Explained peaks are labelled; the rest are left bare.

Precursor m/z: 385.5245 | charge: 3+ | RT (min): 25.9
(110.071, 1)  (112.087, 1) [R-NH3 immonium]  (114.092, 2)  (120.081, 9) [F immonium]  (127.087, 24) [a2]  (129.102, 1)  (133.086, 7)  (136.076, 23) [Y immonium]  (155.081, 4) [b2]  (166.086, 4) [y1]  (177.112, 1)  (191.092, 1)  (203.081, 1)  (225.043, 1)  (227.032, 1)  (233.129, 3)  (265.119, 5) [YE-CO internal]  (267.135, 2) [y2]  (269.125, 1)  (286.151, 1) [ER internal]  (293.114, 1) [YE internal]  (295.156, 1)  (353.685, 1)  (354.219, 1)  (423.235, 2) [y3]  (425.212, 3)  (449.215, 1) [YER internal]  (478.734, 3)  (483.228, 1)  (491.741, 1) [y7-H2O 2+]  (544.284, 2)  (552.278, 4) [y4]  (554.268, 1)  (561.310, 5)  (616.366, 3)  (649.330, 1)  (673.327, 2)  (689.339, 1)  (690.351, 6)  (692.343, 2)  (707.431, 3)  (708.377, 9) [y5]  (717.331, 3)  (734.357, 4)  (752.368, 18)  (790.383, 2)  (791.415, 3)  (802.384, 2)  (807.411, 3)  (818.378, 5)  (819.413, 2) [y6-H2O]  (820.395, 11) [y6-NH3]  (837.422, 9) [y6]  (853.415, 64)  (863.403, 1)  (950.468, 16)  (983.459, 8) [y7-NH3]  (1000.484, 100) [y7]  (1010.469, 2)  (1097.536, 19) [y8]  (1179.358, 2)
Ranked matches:
* GPYERERTF (confidence 0.99)
Mods: none
Chemical formula: C51H75N15O16
Calculated monoisotopic mass: 1153.5516 Da
Explained intensity: 57%
Backbone bonds with an ion: 8 of 8
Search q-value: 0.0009
From protein: Tensin-3 (TNS3, Q68CZ2)
Residues: 547-555
Species: Homo sapiens
Order not shown by the fragments: none

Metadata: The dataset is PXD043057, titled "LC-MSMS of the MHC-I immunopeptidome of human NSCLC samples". organism=Homo sapiens. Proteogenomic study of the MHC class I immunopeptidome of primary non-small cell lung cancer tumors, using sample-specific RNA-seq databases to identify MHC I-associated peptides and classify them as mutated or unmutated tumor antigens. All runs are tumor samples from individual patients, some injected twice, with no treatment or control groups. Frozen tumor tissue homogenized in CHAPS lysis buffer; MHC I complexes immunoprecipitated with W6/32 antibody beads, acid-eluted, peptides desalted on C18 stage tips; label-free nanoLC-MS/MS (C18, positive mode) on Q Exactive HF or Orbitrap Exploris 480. Experimental condition: material: lung tumor tissue; clinical group: non-small cell lung carcinoma; extract: MHC class I immunoprecipitation (W6/32), eluted peptides. These are peptides measured without any protease digest.